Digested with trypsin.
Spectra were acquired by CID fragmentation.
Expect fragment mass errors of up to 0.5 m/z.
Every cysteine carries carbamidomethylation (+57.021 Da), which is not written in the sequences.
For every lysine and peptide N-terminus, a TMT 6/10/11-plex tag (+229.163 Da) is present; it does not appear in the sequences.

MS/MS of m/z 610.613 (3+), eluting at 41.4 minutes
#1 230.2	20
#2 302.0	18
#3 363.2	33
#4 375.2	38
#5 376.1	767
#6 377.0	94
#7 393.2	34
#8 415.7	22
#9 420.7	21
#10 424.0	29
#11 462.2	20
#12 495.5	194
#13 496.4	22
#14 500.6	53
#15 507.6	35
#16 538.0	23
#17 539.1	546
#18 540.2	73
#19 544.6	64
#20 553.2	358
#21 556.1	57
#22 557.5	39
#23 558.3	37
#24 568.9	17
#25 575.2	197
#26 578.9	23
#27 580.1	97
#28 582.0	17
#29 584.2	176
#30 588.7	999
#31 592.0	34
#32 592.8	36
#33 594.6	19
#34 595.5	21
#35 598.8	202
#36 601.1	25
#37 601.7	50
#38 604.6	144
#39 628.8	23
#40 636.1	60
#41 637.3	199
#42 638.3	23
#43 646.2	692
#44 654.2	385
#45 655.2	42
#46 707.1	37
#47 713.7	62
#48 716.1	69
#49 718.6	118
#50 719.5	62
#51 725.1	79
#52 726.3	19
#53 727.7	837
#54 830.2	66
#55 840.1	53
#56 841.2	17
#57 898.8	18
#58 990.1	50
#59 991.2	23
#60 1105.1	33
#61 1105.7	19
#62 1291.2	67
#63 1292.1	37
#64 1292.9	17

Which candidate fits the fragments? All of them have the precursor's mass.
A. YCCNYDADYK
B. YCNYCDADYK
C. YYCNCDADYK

It's C: YYCNCDADYK.

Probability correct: 99%
Peak labels: 588.7 b7++, 727.7 b9++, 376.1 y1, 646.2 b8++, 539.1 y2, 654.2 y3, 553.2 b6++, 495.5 b5++, 604.6 precursor-H2O+++, 718.6 b9-H2O++, 580.1 b7-H2O++ or b7-NH3++, 377.0 y1 isotope, 725.1 y4, 540.2 y2 isotope, 716.1 b3, 1291.2 b8, 830.2 b4, 636.1 y3-H2O, 556.1 b2, 840.1 y5, 500.6 y6++, 990.1 b5, 655.2 y3 isotope, 557.5 y7++, 1292.1 b8 isotope, 393.2 b1, 363.2 y4++, 991.2 b5 isotope, 420.7 y5++, 726.3 y4 isotope, 841.2 y5 isotope